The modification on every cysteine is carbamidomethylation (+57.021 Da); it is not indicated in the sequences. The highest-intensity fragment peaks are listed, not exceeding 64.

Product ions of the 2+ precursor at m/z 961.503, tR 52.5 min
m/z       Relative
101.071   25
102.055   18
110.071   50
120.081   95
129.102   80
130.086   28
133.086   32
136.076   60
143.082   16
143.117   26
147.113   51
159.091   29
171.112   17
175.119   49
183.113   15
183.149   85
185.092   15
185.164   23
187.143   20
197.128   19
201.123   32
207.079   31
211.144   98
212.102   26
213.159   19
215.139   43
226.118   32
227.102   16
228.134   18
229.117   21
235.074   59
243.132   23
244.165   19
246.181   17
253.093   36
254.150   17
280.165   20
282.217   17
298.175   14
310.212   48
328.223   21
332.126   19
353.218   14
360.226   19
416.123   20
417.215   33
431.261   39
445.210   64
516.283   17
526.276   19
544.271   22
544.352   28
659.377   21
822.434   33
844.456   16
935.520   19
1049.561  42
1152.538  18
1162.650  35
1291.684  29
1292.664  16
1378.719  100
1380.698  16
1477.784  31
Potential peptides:
- M(ox)SPLVSELNLYDIANVK, secure
Modifications: oxidation on M1
Molecular formula: C85H140N20O28S
Calculated monoisotopic mass: 1920.9867 Da
Backbone bonds with an ion: 15 of 16
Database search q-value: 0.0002
Neutral mass: 1920.991 Da
Residues whose order the peaks leave open: M1-S2
Assignments: 102.055 (E immonium); 129.102 (y1-H2O); 130.086 (y1-NH3); 136.076 (Y immonium); 147.113 (y1); 207.079 (a2); 235.074 (b2); 246.181 (y2); 280.165 (internal-SPL-H2O); 298.175 (internal-SPL); 310.212 (internal-PLV); 332.126 (b3); 360.226 (y3); 417.215 (a4); 431.261 (y4); 445.210 (b4); 516.283 (y9-H2O++); 526.276 (b5-H2O); 544.271 (b5); 544.352 (y5); 659.377 (y6); 822.434 (y7); 844.456 (y15++); 935.520 (y8); 1049.561 (y9); 1162.650 (y10); 1291.684 (y11); 1378.719 (y12); 1477.784 (y13)

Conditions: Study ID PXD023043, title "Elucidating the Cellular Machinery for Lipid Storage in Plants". Organism of origin: Nicotiana benthamiana. Sample details: material: leaf GFP affinity capture eluate; extract: GFP-Trap pull-down, in-gel trypsin digest. Proteolysis: trypsin. Recorded on Q Exactive.